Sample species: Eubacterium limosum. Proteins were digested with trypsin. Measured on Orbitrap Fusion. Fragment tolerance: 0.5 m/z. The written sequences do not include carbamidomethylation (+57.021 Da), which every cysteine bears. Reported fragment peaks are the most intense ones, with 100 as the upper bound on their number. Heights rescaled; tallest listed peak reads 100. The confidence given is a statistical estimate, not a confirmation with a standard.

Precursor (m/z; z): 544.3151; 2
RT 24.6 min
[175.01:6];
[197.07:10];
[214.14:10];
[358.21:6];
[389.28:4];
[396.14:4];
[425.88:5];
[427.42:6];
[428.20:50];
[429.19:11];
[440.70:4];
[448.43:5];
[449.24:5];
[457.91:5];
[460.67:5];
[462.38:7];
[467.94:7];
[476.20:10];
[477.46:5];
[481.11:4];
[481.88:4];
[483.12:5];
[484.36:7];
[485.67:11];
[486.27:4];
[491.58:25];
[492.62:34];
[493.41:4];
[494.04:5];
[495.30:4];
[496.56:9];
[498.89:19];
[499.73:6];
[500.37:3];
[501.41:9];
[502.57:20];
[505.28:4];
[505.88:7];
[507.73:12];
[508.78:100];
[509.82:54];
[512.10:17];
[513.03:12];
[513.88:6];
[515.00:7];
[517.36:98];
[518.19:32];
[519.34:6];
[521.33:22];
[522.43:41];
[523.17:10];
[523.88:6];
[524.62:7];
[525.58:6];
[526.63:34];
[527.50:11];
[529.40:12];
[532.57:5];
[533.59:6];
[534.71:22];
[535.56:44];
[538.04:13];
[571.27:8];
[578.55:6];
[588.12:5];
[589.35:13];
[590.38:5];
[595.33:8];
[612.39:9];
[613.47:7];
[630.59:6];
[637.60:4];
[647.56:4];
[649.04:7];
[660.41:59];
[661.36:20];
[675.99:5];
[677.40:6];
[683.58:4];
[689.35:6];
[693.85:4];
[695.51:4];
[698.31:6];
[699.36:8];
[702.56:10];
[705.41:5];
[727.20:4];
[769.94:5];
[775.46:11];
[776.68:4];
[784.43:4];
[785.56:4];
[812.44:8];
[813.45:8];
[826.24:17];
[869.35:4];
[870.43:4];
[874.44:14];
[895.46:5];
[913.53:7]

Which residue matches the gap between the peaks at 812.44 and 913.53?
A gap of 101.09 fits threonine (T), residue mass 101.05.

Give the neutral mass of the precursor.
Result 1086.616 Da; calc: (m/z − 1.00728) × 2.

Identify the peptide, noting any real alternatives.
GRVDALSLTR
Est. probability: 99%
Next best: none

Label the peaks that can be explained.
175.01 -> y1 +R | 389.28 -> y3 +LT | 476.20 -> y4 +S | 589.35 -> y5 +L | 660.41 -> y6 +A | 775.46 -> y7 +D | 874.44 -> y8 +V | 214.14 -> b2 +GR | 428.20 -> b4 +VD | 612.39 -> b6 +AL | 699.36 -> b7 +S | 812.44 -> b8 +L | 913.53 -> b9 +T | 197.07 -> b2-NH3 | 595.33 -> b6-NH3 | 895.46 -> b9-H2O | 535.56 -> p-H2O++ | 429.19 -> b4 13C | 590.38 -> y5 13C | 661.36 -> y6 13C